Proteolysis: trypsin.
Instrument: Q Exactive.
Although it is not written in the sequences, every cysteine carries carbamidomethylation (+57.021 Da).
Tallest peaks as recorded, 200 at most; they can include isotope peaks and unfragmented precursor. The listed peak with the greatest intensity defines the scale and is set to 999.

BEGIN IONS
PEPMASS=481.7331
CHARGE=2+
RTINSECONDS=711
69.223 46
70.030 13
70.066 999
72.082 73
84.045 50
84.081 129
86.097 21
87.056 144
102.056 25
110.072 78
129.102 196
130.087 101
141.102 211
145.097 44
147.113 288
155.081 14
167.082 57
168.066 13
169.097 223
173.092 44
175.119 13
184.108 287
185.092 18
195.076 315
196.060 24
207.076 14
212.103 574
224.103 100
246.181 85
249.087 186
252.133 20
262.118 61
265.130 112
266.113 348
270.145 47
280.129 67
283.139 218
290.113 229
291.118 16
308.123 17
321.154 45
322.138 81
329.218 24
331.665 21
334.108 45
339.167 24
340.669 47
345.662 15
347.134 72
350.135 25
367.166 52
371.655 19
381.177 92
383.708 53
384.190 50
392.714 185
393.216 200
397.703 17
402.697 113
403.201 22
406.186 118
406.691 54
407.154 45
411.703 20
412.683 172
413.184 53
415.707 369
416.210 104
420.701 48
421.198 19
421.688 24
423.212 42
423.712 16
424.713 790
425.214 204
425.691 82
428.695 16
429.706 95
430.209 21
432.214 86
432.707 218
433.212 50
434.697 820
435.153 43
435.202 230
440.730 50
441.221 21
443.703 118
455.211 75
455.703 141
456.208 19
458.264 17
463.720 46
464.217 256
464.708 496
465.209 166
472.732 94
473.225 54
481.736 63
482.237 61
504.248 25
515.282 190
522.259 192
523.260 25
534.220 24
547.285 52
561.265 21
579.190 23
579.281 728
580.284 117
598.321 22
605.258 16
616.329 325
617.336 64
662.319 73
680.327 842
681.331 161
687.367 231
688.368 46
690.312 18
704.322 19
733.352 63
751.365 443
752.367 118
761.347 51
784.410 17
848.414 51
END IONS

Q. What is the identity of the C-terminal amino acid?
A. Lysine, K.

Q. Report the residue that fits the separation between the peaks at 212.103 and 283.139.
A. The difference is 71.036, which corresponds to alanine (A), residue mass 71.037.

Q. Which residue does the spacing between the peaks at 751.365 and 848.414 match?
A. They sit 97.049 apart, and that matches proline (P) (residue mass 97.053).

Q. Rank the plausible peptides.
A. NPATGEM[Oxidation]VK
Assignment confidence: 0.99

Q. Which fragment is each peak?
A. 70.07 imm P | 680.33 y6 | 424.71 y8++ | 579.28 y5 | 212.10 b2 | 751.37 y7 | 415.71 y8-H2O++ | 266.11 b3-NH3 | 616.33 y6-CH4SO | 195.08 b2-NH3 | 147.11 y1 | 184.11 a2 | 687.37 y7-CH4SO | 169.10 int. PA | 283.14 b3 | 141.10 int. PA-CO | 425.21 y8++ 13C | 393.22 y3 | 129.10 y1-H2O | 522.26 y4 | 515.28 y5-CH4SO | 392.71 y8-CH4SO++ | 681.33 y6 13C | 87.06 a1 | 84.08 imm K-NH3 | 752.37 y7 13C | 580.28 y5 13C | 265.13 b3-H2O | 416.21 y8-H2O++ 13C | 130.09 y1-NH3 | 472.73 parent-H2O++ | 246.18 y2 | 72.08 imm V | 662.32 y6-H2O | 617.34 y6-CH4SO 13C | 733.35 y7-H2O | 481.74 parent++ | 482.24 parent++ 13C | 473.23 parent-NH3++ | 848.41 y8 | 384.19 b4 | 84.05 imm E-H2O | 340.67 y6++ | 270.15 int. PAT | 688.37 y7-CH4SO 13C | 334.11 int. GEM[Oxidation] | 145.10 int. AT-CO | 173.09 int. AT | 435.15 int. TGEM[Oxidation] | 504.25 y4-H2O | 523.26 y4 13C | 102.06 imm E | 329.22 y3-CH4SO | 331.67 y6-H2O++ | 561.27 y5-H2O | 252.13 int. PAT-H2O | 456.21 int. PATGE | 458.26 y4-CH4SO | 155.08 int. AT-H2O